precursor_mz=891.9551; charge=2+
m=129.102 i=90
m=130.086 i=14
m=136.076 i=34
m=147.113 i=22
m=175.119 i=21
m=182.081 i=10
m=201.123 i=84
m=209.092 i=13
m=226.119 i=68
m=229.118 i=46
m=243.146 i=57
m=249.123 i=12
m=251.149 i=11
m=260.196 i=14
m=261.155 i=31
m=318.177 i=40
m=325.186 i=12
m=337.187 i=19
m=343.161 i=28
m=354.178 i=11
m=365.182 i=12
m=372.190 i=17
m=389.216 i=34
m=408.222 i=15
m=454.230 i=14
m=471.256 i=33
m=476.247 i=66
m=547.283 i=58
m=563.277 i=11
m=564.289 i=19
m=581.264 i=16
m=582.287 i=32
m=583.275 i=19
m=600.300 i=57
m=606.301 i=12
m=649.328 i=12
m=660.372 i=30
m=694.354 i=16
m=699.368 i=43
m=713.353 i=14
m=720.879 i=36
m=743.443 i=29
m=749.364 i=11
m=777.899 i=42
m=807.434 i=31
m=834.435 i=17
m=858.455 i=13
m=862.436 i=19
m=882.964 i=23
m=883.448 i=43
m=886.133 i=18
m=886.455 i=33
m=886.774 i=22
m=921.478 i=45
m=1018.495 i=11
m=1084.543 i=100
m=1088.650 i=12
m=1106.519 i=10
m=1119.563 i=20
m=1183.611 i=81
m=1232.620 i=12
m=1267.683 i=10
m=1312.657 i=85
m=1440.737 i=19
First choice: DINKEVYNFLASAGNK (confidence 0.99)
PTMs: none
Calculated monoisotopic mass: 1781.8948 Da
Bond coverage: 15 of 15
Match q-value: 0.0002
Protein match: Aconitate hydratase, mitochondrial (PSYICH_LOCUS15597, A0A9P0GMS2)
Location: 151-166
Taxon: Psylliodes chrysocephalus
Residues whose order the peaks leave open: none
Ion assignments: 147.113 (y(1)) | 261.155 (y(2)) | 318.177 (y(3)) | 389.216 (y(4)) | 476.247 (y(5)) | 547.283 (y(6)) | 660.372 (y(7)) | 807.434 (y(8)) | 921.478 (y(9)) | 1084.543 (y(10)) | 1183.611 (y(11)) | 1312.657 (y(12)) | 1440.737 (y(13)) | 720.879 (y(13)^2+) | 777.899 (y(14)^2+) | 834.435 (y(15)^2+) | 229.118 (b(2)) | 343.161 (b(3)) | 471.256 (b(4)) | 600.300 (b(5)) | 699.368 (b(6)) | 862.436 (b(7)) | 129.102 (y(1)-H2O) | 130.086 (y(1)-NH3) | 243.146 (y(2)-H2O) | 372.190 (y(4)-NH3) | 454.230 (b(4)-NH3) | 582.287 (b(5)-H2O) | 583.275 (b(5)-NH3) | 1106.519 (b(9)-NH3) | 201.123 (a(2)) | 883.448 (precursor-NH3^2+) | 136.076 (imm(Y))

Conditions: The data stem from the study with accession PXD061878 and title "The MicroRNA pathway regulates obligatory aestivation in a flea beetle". Derived from Psylliodes chrysocephalus. Sample conditions: material: whole body, adult females (pool of 4). The digesting enzyme was trypsin. Spectra from Q Exactive, fragmentation method HCD.